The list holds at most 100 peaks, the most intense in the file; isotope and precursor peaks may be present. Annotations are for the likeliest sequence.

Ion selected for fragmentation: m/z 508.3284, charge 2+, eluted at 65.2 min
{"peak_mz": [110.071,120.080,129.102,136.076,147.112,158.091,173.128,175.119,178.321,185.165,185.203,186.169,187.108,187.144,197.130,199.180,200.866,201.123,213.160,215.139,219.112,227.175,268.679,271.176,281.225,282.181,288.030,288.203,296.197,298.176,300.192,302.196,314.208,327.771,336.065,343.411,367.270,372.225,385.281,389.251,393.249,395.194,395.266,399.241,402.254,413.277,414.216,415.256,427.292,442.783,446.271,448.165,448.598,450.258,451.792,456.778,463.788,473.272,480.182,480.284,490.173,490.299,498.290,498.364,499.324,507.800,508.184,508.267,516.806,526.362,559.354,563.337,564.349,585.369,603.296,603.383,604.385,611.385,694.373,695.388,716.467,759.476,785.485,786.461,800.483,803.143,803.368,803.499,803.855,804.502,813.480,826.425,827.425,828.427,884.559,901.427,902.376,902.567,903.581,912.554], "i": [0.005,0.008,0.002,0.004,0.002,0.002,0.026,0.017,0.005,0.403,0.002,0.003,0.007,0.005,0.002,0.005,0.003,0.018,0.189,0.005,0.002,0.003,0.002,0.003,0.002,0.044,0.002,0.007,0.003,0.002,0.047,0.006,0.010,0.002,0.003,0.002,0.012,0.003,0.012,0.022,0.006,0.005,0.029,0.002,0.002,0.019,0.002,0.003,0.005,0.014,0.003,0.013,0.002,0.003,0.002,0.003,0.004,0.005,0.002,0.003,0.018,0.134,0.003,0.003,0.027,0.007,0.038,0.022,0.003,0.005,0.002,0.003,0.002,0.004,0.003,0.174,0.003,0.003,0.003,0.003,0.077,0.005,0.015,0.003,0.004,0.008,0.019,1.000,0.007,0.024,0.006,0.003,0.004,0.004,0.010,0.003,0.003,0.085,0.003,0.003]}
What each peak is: 175.119 = y1 +R | 288.203 = y2 +I | 389.251 = y3 +T | 490.299 = y4 +T | 603.383 = y5 +I | 302.196 = y5²⁺ | 716.467 = y6 +L | 803.499 = y7 +S | 402.254 = y7²⁺ | 902.567 = y8 +V | 451.792 = y8²⁺ | 213.160 = b2 +IV | 300.192 = b3 +S | 413.277 = b4 +L | 526.362 = b5 +I | 158.091 = y1-NH3 | 271.176 = y2-NH3 | 372.225 = y3-NH3 | 473.272 = y4-NH3 | 585.369 = y5-H2O | 785.485 = y7-H2O | 393.249 = y7-H2O²⁺ | 884.559 = y8-H2O | 442.783 = y8-H2O²⁺ | 282.181 = b3-H2O | 395.266 = b4-H2O | 185.165 = a2 | 385.281 = a4 | 498.364 = a5 | 499.324 = precursor-H2O²⁺ | 173.128 = int. SL-CO | 187.108 = int. VS | 187.144 = int. IT-CO | 197.130 = int. IT-H2O | 199.180 = int. LI-CO | 201.123 = int. SL | 215.139 = int. IT | 227.175 = int. LI | 296.197 = int. SLI-H2O | 314.208 = int. SLI | 415.256 = int. SLIT | 186.169 = a2 13C | 604.385 = y5 13C | 804.502 = y7 13C
Peptide: IVSLITTIR [99%]
Mass error: -1.5 ppm
Explained intensity: 90%
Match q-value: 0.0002
Residues the ladder does not order: none

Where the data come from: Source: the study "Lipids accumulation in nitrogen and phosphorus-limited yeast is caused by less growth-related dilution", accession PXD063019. Species listed for the study: Yarrowia lipolytica and Rhodotorula toruloides. The protease used was trypsin. Fragmentation | HCD.